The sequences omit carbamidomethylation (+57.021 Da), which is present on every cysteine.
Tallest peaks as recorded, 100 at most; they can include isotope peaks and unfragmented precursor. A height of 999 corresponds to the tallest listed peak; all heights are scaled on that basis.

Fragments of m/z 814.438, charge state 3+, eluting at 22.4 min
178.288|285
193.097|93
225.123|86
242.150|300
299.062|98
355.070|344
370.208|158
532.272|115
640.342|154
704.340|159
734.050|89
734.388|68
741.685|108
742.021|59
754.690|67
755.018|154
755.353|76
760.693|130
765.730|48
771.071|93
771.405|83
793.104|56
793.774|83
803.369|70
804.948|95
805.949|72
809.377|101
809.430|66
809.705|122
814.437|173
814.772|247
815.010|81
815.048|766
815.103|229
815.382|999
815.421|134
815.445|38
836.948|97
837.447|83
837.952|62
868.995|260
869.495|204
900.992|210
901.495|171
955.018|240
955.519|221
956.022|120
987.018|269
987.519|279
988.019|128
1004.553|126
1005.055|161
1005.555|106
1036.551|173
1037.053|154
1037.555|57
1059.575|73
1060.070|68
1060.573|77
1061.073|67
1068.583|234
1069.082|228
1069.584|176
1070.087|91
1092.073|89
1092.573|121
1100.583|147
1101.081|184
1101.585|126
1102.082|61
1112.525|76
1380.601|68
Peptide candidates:
1. LQQVGDKPRPKTLFEPGEM(+15.99)VR | 0.90
Chemical formula: C107H177N31O32S; Bond coverage: 6 of 20; From protein: Transcription termination/antitermination protein NusG (nusG, P0AFG1); Residues: 115-135; Taxon: Escherichia coli; Neutral mass: 2440.292 Da
Fragment ions: b2 at 242.15 | y17^2 13C at 987.52 | y17^2 at 987.02 | y15-64^2 at 869.00 | precursor^3 13C at 814.77 | y17-64^2 at 955.02 | y19-64^2 at 1068.58 | precursor^3 13C2 at 815.10 | y19-64^2 13C at 1069.08 | y17-64^2 13C at 955.52 | y15^2 at 900.99 | y15-64^2 13C at 869.50 | y19^2 13C at 1101.08 | y19-64^2 13C2 at 1069.58 | y18^2 at 1036.55 | precursor^3 at 814.44 | y15^2 13C at 901.50 | y18-64^2 13C at 1005.06 | y6 at 704.34 | b3 at 370.21 | y6-64 at 640.34 | y18^2 13C at 1037.05 | y19^2 at 1100.58 | y17^2 13C2 at 988.02 | y18-64^2 at 1004.55 | y19^2 13C2 at 1101.59 | y19-17^2 13C at 1092.57 | y17-64^2 13C2 at 956.02 | y18-64^2 13C2 at 1005.56 | y14^2 at 836.95 | y14-64^2 at 804.95 | y19-64^2 13C3 at 1070.09 | y19-17^2 at 1092.07 | b2-17 at 225.12 | y14^2 13C at 837.45 | y14^2 13C2 at 837.95 | y19^2 13C3 at 1102.08 | y18^2 13C2 at 1037.56 | precursor-64^3 at 793.10

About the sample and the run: Organism: Escherichia coli. The sample: run type: fraction series; strain: K12; material: affinity pull-down eluate from cell lysate; genotype: SPA-tagged nusG; treatment: anti-FLAG pull-down, bait NusG; extract: sulfo-SDA crosslinked tryptic peptides, peptide size exclusion fraction; fraction: SEC fraction 08. Proteins were cut into peptides with trypsin. Instrument for these spectra: Orbitrap Fusion Lumos.